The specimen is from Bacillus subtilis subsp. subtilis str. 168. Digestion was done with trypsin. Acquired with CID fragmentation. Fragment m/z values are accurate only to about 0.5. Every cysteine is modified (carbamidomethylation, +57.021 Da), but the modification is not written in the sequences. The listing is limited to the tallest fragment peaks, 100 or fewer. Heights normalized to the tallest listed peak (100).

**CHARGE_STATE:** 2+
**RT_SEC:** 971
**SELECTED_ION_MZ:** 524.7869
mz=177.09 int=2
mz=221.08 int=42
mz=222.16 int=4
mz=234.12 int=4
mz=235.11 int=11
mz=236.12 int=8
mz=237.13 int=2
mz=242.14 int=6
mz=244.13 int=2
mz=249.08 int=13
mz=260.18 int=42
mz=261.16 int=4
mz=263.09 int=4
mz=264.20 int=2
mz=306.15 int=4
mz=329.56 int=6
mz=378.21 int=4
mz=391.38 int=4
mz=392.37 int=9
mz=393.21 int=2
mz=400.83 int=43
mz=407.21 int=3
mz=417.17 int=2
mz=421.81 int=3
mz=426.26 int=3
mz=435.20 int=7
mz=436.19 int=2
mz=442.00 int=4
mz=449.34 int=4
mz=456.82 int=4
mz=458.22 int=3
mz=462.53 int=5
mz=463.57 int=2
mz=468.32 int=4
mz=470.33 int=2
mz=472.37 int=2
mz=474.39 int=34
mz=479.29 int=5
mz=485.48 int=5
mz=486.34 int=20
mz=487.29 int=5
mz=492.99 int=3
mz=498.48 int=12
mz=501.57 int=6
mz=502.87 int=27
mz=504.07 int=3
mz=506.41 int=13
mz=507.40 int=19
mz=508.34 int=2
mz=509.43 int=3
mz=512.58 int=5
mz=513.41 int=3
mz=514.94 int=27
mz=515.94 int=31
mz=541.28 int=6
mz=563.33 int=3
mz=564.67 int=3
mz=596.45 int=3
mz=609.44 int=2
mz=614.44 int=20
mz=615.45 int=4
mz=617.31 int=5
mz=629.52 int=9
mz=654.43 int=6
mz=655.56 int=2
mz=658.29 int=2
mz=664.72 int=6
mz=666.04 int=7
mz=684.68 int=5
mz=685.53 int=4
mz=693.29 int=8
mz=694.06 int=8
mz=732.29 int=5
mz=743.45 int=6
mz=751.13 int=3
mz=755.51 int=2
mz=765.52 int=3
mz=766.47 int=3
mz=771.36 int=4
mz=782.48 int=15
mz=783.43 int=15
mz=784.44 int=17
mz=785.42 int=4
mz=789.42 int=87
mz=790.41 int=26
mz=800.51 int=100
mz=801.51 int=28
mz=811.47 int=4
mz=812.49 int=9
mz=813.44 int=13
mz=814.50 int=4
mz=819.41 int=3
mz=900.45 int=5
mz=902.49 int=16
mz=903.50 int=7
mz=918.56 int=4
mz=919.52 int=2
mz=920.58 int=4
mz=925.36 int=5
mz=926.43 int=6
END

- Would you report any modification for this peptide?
  The answer is no.

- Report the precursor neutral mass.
  Computed: 1047.559 Da. Method: (m/z − 1.00728) × 2.

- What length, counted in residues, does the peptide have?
  A total of 9 residues.

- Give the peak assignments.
  y2 +LK 260.18 | y4 +PE 486.34 | y5 +K 614.44 | y6 +E 743.45 | y7 +G 800.51 | y7++ 400.83 | y8++ +F 474.39 | b2 +TF 249.08 | b3 +G 306.15 | b4 +E 435.20 | b5 +K 563.33 | b7 +PE 789.42 | b8 +L 902.49 | y4-H2O 468.32 | y5-H2O 596.45 | y7-H2O 782.48 | y7-NH3 783.43 | b4-H2O 417.17 | b7-H2O 771.36 | a2 221.08 | precursor-H2O++ 515.94 | b4 iso1 436.19 | y4 iso1 487.29 | y5 iso1 615.45 | b7 iso1 790.41 | y7 iso1 801.51 | b8 iso1 903.50

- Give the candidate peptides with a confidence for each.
  * TFGEKPELK - 0.99

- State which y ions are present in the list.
  y2, y4, y5, y6, y7 and y8.

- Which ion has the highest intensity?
  m/z 800.51 = y7; the last 7 residues (GEKPELK), charge 1+.

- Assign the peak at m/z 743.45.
  That peak, m/z 743.45, is y6: the last 6 residues (EKPELK), charge 1+.